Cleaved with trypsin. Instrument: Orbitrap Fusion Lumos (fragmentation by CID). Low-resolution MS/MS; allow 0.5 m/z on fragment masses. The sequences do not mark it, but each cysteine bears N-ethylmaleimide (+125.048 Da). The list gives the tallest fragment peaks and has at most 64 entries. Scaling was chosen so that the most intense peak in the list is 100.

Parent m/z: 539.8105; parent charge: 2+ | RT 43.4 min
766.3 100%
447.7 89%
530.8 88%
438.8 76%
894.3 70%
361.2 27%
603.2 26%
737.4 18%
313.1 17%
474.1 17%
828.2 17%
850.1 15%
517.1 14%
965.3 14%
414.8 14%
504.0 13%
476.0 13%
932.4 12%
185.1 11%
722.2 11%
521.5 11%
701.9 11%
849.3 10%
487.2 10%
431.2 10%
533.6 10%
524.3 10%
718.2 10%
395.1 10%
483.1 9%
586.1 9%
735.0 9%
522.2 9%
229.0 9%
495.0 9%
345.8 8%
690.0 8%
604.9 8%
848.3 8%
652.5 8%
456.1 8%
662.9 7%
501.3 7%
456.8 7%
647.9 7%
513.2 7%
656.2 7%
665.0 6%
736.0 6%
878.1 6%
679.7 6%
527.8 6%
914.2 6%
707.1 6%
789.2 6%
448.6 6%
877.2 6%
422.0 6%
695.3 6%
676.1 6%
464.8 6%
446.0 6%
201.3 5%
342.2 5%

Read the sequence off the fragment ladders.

The precursor, m/z 539.8105 with charge state 2+, has neutral mass 1077.606 Da.

y-ion series, C-terminus onward, starting at 19.018 (water plus a proton):
y? 361.2: +342.2 = a gap, perhaps C(+125.05) + N, or R + W
y? 474.1: +112.9 = L/I
y? 603.2: +129.1 = E
y? 766.3: +163.1 = Y
y? 894.3: +128.0 = K/Q
y? 965.3: +71.0 = A
MH+ exceeds the last y ion by 113.3, corresponding to L/I

b series, reading in from the N-terminus, initial value a proton (1.007):
b2 185.1: +184.1 = a gap, perhaps A + L/I, or P + S
b3 313.1: +128.0 = K/Q
b4 476.0: +162.9 = Y
b6 718.2: +242.2 = a gap, perhaps E + L/I, or K/Q + N
b8 932.4: +214.2 = a gap, perhaps D + V, or L/I + T
Going from the last b ion to the whole peptide (MH+ minus water): 128.2 = K/Q

Putting the steps together: LA(K/Q)YEL[gap 214.2](K/Q). This is not a full sequence. L = Leu or Ile.

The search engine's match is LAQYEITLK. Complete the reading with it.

TL weighs 214.132, for the gap of 214.2.
The peptide's calculated mass is 1077.607 Da.

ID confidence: high, 99%
Ions assigned: y(3)+ (361.2), y(4)+ (474.1), y(5)+ (603.2), y(6)+ (766.3), y(7)+ (894.3), y(7)++ (447.7), y(8)+ (965.3), y(8)++ (483.1), b(2)+ (185.1), b(3)+ (313.1), b(4)+ (476.0), b(6)+ (718.2), b(8)+ (932.4), y(4)-H2O+ (456.1), y(5)-NH3+ (586.1), y(7)-H2O++ (438.8), precursor-H2O++ (530.8)